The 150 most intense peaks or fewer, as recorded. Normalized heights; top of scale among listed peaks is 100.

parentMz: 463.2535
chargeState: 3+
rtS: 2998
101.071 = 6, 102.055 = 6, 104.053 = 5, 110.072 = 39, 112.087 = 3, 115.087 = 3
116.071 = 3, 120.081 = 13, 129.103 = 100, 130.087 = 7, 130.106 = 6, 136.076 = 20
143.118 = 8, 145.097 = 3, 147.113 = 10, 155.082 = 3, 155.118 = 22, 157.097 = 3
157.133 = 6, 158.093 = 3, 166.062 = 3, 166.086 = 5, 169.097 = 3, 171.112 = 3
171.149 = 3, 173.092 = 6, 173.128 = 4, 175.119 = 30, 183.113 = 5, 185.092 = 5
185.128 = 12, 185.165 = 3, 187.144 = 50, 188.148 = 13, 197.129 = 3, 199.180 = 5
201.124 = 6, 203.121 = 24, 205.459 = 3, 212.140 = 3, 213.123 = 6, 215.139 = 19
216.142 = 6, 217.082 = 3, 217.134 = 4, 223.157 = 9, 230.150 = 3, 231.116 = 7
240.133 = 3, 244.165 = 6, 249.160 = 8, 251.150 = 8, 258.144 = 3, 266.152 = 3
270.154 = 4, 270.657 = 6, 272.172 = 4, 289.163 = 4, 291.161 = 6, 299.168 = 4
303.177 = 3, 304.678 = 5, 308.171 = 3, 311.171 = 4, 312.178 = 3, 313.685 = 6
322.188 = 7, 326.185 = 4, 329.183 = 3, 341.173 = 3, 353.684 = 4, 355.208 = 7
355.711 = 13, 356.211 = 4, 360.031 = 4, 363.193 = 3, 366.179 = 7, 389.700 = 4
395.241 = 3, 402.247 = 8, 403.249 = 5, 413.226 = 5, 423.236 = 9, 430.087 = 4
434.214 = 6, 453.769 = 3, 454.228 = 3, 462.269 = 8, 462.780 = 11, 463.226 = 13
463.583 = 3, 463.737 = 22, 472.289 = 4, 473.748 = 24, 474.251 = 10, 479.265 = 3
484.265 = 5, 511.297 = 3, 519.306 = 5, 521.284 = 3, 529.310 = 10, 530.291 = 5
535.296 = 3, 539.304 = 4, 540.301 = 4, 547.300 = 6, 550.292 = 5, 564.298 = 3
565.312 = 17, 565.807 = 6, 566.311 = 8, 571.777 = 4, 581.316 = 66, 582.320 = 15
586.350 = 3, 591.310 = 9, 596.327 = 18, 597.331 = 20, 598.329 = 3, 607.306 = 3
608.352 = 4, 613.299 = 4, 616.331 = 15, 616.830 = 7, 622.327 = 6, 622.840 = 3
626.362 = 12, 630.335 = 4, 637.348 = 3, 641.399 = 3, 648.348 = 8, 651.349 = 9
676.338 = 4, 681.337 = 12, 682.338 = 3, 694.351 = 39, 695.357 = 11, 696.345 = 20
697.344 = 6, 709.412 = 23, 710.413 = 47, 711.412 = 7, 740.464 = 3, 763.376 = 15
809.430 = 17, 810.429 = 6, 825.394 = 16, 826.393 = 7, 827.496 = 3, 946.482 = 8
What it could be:
1. [Carbamidomethyl]-VTAIHIDPATHR, probability 0.85
Mass error: +1.3 ppm | Intensity explained: 33% | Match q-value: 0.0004 | Order not shown by the fragments: none
Peak assignments: 110.07 imm. H | 112.09 imm. R-NH3 | 129.10 a(1) | 130.11 a(1) M+1 | 157.10 b(1) | 158.09 y(1)-NH3 | 175.12 y(1) | 230.15 a(2) | 240.13 b(2)-H2O | 258.14 b(2) | 291.16 y(5)++ | 311.17 b(3)-H2O | 312.18 y(2) | 322.19 int(AIH) | 329.18 b(3) | 366.18 int(HID) | 413.23 y(3) | 423.24 int(TAIH) | 473.75 y(8)++ | 474.25 y(8)++ M+1 | 479.27 b(9)-H2O++ | 484.27 y(4) | 521.28 y(9)-H2O++ | 530.29 y(9)++ | 564.30 y(5)-NH3 | 581.32 y(5) | 582.32 y(5) M+1 | 616.33 y(11)++ | 616.83 y(11)++ M+1 | 696.35 y(6) | 697.34 y(6) M+1 | 809.43 y(7) | 810.43 y(7) M+1 | 946.48 y(8)

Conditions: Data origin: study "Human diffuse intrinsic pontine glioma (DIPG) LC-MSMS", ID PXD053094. The sample under study is from Homo sapiens. The protease used was trypsin. These are HCD spectra acquired on Q Exactive HF.